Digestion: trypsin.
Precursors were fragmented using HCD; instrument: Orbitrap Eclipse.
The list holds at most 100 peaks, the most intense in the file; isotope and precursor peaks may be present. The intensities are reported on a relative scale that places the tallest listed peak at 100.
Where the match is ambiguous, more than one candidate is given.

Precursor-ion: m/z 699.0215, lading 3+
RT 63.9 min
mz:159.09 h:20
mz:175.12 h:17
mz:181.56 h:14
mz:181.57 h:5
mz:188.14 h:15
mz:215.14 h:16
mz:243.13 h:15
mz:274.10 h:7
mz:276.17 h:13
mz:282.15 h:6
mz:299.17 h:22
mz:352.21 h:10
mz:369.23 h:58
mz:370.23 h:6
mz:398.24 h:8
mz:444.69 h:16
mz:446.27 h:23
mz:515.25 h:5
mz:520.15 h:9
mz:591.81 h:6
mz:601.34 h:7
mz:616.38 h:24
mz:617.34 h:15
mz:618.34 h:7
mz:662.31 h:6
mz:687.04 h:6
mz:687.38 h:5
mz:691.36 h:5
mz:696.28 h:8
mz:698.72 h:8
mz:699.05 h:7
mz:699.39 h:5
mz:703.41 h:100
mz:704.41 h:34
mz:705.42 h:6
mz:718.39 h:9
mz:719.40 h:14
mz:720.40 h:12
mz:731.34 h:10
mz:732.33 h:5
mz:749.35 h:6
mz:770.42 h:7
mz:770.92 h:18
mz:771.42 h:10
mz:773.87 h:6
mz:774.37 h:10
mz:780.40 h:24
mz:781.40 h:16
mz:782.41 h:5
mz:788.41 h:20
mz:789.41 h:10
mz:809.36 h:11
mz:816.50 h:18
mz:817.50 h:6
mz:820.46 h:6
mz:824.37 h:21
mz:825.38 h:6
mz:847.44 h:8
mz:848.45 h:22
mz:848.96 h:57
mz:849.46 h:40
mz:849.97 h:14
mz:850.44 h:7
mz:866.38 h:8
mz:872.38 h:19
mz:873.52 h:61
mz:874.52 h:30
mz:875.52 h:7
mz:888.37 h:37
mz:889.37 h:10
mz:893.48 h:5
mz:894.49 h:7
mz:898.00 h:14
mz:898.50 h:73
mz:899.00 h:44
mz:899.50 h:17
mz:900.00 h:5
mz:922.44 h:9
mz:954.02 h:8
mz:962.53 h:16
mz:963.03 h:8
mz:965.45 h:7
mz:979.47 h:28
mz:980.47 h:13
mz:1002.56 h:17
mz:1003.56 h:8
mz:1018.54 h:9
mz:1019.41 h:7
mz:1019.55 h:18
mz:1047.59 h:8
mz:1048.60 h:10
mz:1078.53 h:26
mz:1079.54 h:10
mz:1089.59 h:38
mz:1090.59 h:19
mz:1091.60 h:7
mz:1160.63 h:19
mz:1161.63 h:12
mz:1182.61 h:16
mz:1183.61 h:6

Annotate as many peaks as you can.
159.09 is imm W; 175.12 is y(1); 215.14 is a(2); 243.13 is b(2); 274.10 is internal-SEG; 276.17 is y(2); 352.21 is y(5)^2; 446.27 is y(3); 515.25 is b(5); 616.38 is y(4); 662.31 is b(6); 703.41 is y(5); 704.41 is y(5) 13C; 705.42 is y(5) 13C2; 731.34 is b(7)-18; 749.35 is b(7); 816.50 is y(6); 817.50 is y(6) 13C; 873.52 is y(7); 874.52 is y(7) 13C; 875.52 is y(7) 13C2; 1002.56 is y(8); 1003.56 is y(8) 13C; 1089.59 is y(9); 1090.59 is y(9) 13C; 1091.60 is y(9) 13C2; 1160.63 is y(10); 1161.63 is y(10) 13C

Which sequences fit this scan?
IETGNFSWASEGISK(+42.01)K(+42.01)TR (confidence 0.90)

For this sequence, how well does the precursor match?
Since the calculated m/z is 699.0200, the error works out to +2.1 ppm.

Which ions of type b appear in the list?
b2, b5, b6 and b7.

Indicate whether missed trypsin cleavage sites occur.
Count: 0.